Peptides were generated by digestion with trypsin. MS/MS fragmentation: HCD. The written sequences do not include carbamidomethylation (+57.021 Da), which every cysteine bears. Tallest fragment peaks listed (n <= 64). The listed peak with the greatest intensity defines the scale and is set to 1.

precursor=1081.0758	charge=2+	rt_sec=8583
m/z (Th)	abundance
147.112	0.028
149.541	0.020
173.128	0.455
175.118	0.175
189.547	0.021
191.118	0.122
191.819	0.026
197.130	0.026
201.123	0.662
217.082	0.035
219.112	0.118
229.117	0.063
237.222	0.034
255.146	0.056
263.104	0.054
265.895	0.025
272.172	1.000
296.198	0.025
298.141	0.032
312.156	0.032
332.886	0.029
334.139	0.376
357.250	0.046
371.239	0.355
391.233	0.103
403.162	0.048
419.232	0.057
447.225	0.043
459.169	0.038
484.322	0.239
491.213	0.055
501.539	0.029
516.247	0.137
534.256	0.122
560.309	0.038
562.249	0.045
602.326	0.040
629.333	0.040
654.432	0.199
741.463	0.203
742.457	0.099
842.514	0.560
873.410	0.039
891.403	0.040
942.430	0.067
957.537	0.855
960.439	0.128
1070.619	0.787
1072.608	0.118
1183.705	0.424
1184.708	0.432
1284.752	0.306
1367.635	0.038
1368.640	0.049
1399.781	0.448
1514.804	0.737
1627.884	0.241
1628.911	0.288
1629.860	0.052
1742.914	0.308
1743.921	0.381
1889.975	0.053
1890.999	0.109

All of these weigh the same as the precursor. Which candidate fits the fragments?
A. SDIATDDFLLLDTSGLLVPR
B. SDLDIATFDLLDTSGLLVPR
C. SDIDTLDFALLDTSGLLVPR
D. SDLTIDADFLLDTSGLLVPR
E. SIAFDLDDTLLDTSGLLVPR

E fits best. For the b and y ions, the match counts are 11 for A, 11 for B, 11 for C, 11 for D and 19 for E.

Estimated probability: 99%
Ions assigned:
272.172 → y2
957.537 → y9
1070.619 → y10
1514.804 → y14
201.123 → b2
842.514 → y8
173.128 → a2
1399.781 → y13
1184.708 → y11 isotope
1183.705 → y11
1743.921 → y16 isotope
334.139 → int AFD
371.239 → y3
1742.914 → y16
1284.752 → y12
1627.884 → y15
484.322 → y4
741.463 → y7
654.432 → y6
175.118 → y1
516.247 → b5-H2O
960.439 → b9-H2O
191.118 → int AF-CO
534.256 → b5
219.112 → int AF
391.233 → a4
229.117 → int DL
419.232 → b4
255.146 → y2-NH3
491.213 → int FDLD
263.104 → int FD
1889.975 → b18
447.225 → int IAFD
629.333 → b6-H2O
459.169 → int DLDD
217.082 → int DT
197.130 → int VP